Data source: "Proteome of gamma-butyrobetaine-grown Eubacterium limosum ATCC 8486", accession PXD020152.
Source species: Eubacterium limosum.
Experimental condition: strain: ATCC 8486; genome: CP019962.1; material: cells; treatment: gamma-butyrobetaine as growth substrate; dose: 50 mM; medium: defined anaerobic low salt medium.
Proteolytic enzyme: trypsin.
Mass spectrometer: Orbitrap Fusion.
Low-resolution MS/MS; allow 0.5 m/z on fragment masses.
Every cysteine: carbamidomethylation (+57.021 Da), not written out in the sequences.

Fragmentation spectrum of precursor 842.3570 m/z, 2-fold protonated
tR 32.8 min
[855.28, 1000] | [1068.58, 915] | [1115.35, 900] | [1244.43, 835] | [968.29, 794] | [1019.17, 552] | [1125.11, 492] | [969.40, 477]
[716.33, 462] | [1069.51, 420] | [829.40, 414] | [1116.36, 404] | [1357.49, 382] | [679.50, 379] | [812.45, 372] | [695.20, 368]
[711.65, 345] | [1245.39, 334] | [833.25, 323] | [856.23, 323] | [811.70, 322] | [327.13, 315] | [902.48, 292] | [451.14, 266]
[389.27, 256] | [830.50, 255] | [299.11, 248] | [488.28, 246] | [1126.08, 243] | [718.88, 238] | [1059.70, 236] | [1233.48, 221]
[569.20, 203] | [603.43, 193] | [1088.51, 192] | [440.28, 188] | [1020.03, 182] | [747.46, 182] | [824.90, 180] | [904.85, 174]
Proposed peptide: YYIEFLCDESCGK
Reliability: confident
Modified residues: only the fixed ones
Mass error: +2.3 ppm
Matched intensity: 60%
Backbone bonds with an ion: 7 of 12
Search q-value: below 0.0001
Residues the ladder does not order: D8-E9, S10-K13
Peak assignments: y4 (451.14), y6 +DE (695.20), y7 +C (855.28), y8 +L (968.29), y9 +F (1115.35), y10 +E (1244.43), y11 +I (1357.49), y11^2 (679.50), b2 +YY (327.13), b3 +I (440.28), b4 +E (569.20), b5 +F (716.33), b6 +L (829.40), b9 +CDE (1233.48), a2 (299.11), prec-H2O^2 (833.25), b6 13C (830.50), y7 13C (856.23), y8 13C (969.40), y9 13C (1116.36), y10 13C (1245.39)